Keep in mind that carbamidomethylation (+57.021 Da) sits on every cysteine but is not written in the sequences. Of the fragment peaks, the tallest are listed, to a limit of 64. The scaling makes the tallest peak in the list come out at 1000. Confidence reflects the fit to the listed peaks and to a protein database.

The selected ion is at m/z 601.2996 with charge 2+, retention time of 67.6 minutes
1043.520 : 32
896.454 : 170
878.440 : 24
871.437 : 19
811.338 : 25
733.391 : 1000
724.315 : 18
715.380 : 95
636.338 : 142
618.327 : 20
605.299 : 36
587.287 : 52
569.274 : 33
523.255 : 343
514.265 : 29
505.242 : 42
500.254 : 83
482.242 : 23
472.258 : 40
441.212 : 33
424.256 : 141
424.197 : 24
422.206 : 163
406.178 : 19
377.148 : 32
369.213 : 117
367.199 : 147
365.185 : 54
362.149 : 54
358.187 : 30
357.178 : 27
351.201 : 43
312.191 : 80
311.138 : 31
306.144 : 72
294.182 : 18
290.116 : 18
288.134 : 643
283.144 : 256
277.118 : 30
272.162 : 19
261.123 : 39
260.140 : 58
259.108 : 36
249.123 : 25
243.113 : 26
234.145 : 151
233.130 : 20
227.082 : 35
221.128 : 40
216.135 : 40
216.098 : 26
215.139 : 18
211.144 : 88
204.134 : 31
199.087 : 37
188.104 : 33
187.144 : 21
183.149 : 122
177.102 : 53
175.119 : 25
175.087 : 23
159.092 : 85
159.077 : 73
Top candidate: GTFYPLTGM(ox)AK - high
Mods: oxidation on M9 | Cleavages seen: 7 of 10 | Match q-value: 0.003 | Measured neutral mass: 1200.585 Da | Order not shown by the fragments: G1-T2, M9-K11
What each peak is:
1043.520 : 32 (y(9))
896.454 : 170 (y(8))
878.440 : 24 (y(8)-H2O)
871.437 : 19 (unknown)
811.338 : 25 (unknown)
733.391 : 1000 (y(7))
724.315 : 18 (unknown)
715.380 : 95 (y(7)-H2O)
636.338 : 142 (y(6))
618.327 : 20 (y(6)-H2O)
605.299 : 36 (unknown)
587.287 : 52 (internal PLTGM(ox)A)
569.274 : 33 (unknown)
523.255 : 343 (y(5))
514.265 : 29 (unknown)
505.242 : 42 (y(5)-H2O)
500.254 : 83 (unknown)
482.242 : 23 (unknown)
472.258 : 40 (unknown)
441.212 : 33 (unknown)
424.256 : 141 (unknown)
424.197 : 24 (unknown)
422.206 : 163 (y(4))
406.178 : 19 (unknown)
377.148 : 32 (internal TGM(ox)A)
369.213 : 117 (internal PLTG)
367.199 : 147 (y(7)^2)
365.185 : 54 (y(3))
362.149 : 54 (unknown)
358.187 : 30 (unknown)
357.178 : 27 (unknown)
351.201 : 43 (unknown)
312.191 : 80 (internal PLT)
311.138 : 31 (internal FY)
306.144 : 72 (b(3))
294.182 : 18 (internal PLT-H2O)
290.116 : 18 (unknown)
288.134 : 643 (b(3)-H2O)
283.144 : 256 (internal FY-CO)
277.118 : 30 (unknown)
272.162 : 19 (internal LTG)
261.123 : 39 (internal YP)
260.140 : 58 (unknown)
259.108 : 36 (unknown)
249.123 : 25 (internal TF)
243.113 : 26 (unknown)
234.145 : 151 (unknown)
233.130 : 20 (internal YP-CO)
227.082 : 35 (unknown)
221.128 : 40 (internal TF-CO)
216.135 : 40 (unknown)
216.098 : 26 (unknown)
215.139 : 18 (internal LT)
211.144 : 88 (internal PL)
204.134 : 31 (unknown)
199.087 : 37 (unknown)
188.104 : 33 (unknown)
187.144 : 21 (internal LT-CO)
183.149 : 122 (internal PL-CO)
177.102 : 53 (unknown)
175.119 : 25 (unknown)
175.087 : 23 (unknown)
159.092 : 85 (unknown)
159.077 : 73 (b(2))

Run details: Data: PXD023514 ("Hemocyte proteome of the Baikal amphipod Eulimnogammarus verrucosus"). Enzyme used for proteolysis: trypsin. Analysis was carried out on Q Exactive.